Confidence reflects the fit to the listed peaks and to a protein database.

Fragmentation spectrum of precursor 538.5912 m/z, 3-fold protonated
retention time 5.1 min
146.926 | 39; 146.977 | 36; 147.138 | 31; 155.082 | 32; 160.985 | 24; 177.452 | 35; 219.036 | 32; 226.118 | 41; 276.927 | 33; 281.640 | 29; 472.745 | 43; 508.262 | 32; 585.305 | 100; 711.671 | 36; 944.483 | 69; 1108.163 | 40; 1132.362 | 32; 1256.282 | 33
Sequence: GNSGEPGAPGNKGDTGAK (tentative, 60%); alternatively anything else (tentative, 40%)
Ion assignments: 226.118 [int. PGA], 472.745 [y10++], 508.262 [y11++], 585.305 [y13++], 944.483 [y10]

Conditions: The specimen is from Mus musculus. Conditioned serum-free medium (acetone precipitated) or decellularized ECM (urea scraped); reduced with TCEP, alkylated with iodoacetamide, trypsin digested, C18 ZipTip desalted; nanoLC C18 90 min gradient, Q Exactive Plus, positive mode, top-10 HCD DDA. Proteins were cut into peptides with trypsin. Ions fragmented via HCD.